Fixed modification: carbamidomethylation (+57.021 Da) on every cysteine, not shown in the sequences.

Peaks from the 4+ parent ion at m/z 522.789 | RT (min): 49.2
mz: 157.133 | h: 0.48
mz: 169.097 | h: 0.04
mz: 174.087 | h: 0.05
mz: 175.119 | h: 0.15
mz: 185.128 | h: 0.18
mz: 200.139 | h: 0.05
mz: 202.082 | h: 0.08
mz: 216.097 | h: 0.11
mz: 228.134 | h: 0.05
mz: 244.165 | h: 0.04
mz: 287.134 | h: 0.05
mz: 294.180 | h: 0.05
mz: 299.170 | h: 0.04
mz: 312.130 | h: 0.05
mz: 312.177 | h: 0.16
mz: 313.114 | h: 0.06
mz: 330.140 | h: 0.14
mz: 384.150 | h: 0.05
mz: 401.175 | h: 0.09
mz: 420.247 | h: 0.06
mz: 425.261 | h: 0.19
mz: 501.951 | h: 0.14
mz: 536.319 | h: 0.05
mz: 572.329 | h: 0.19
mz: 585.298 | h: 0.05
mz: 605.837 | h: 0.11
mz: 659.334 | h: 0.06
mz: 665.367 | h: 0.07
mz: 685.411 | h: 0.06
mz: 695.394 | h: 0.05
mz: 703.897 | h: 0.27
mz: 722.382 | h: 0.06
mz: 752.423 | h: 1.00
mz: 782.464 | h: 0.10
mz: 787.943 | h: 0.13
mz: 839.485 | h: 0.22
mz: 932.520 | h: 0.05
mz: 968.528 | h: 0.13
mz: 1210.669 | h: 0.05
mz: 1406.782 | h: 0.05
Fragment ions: 157.133 a2, 169.097 int(AP), 174.087 int(NS-CO), 175.119 y1, 185.128 b2, 200.139 int(LN-CO), 202.082 int(NS), 216.097 int(SQ), 228.134 int(LN), 287.134 int(SQA), 294.180 int(PPV), 299.170 b3, 312.130 int(NSQ-H2O), 312.177 y2, 330.140 int(NSQ), 401.175 int(NSQA), 420.247 y7^2, 425.261 y3, 501.951 y12^3, 536.319 int(PPVK[GG]), 572.329 y4, 585.298 b6, 605.837 y9^2, 685.411 y5, 703.897 y11^2, 722.382 int(PPVK[GG]EG), 752.423 y12^2, 782.464 y6, 787.943 y13^2, 839.485 y7, 968.528 y8, 1210.669 y9, 1406.782 y11
Best hit: ALNSQAPPVK[GG]EGPLFIHR, probability 99%
Mods: a diglycine remnant of ubiquitin on K10
Formula: C94H150N28O26
Bonds covered: 14 of 17
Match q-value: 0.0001
Taxon: Mus musculus
Neutral mass: 2087.127 Da
Residues whose order the peaks leave open: A1-L2, S4-Q5, P8-V9

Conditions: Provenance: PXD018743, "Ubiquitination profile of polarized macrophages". The sample derives from Mus musculus. The study profiles protein ubiquitination in mouse macrophages polarized by different stimuli. Macrophages treated with PBS (control), LPS (pro-inflammatory) or IL-4 (alternative stimulation) were subjected to ubiquitin-remnant (K-ε-GG) peptide enrichment and label-free LC-MS/MS, one run per condition. Recorded for this sample: material: macrophages; treatment: vehicle (PBS); extract: K-ε-GG ubiquitin remnant peptide enrichment. The protease used was trypsin. Instrument: Q Exactive (fragmentation by HCD).